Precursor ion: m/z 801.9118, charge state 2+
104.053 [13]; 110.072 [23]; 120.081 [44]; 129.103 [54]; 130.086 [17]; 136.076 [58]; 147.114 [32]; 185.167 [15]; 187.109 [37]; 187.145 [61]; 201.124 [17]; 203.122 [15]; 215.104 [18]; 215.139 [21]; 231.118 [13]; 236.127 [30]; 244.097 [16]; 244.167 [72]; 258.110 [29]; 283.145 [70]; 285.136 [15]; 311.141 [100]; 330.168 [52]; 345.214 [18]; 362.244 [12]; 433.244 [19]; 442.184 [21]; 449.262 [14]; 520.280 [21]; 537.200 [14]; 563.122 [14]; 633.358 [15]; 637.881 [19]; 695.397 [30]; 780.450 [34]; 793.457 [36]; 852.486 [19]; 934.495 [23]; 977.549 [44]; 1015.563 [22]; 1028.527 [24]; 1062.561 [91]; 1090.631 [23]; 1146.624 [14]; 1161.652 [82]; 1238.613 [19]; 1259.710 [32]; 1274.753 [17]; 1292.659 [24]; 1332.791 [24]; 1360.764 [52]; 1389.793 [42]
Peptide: YFMVGAMGLLSSAGAK [confident, 99%]
Error: +9.0 ppm
Explained intensity: 43%
Neutral mass: 1601.809 Da
Termini: one end was not made by the enzyme
Residues the ladder does not order: Y1-F2, G5-A6, M7-L9, S12-A15
Identified fragments:
104.053 [13] "imm(M)"; 110.072 [23] "none"; 120.081 [44] "imm(F)"; 129.103 [54] "y_1-H2O"; 130.086 [17] "y_1-NH3"; 136.076 [58] "imm(Y)"; 147.114 [32] "y_1"; 185.167 [15] "none"; 187.109 [37] "none"; 187.145 [61] "none"; 201.124 [17] "y_2-NH3"; 203.122 [15] "none"; 215.104 [18] "none"; 215.139 [21] "none"; 231.118 [13] "none"; 236.127 [30] "none"; 244.097 [16] "none"; 244.167 [72] "none"; 258.110 [29] "none"; 283.145 [70] "a_2"; 285.136 [15] "none"; 311.141 [100] "b_2"; 330.168 [52] "none"; 345.214 [18] "none"; 362.244 [12] "none"; 433.244 [19] "y_5"; 442.184 [21] "b_3"; 449.262 [14] "none"; 520.280 [21] "y_6"; 537.200 [14] "none"; 563.122 [14] "none"; 633.358 [15] "y_7"; 637.881 [19] "none"; 695.397 [30] "none"; 780.450 [34] "none"; 793.457 [36] "none"; 852.486 [19] "none"; 934.495 [23] "y_10"; 977.549 [44] "none"; 1015.563 [22] "none"; 1028.527 [24] "none"; 1062.561 [91] "y_12"; 1090.631 [23] "none"; 1146.624 [14] "none"; 1161.652 [82] "y_13"; 1238.613 [19] "none"; 1259.710 [32] "none"; 1274.753 [17] "none"; 1292.659 [24] "y_14"; 1332.791 [24] "none"; 1360.764 [52] "none"; 1389.793 [42] "none"

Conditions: The sample is from Saccharomyces cerevisiae. The protease used was trypsin. Fragmented using HCD.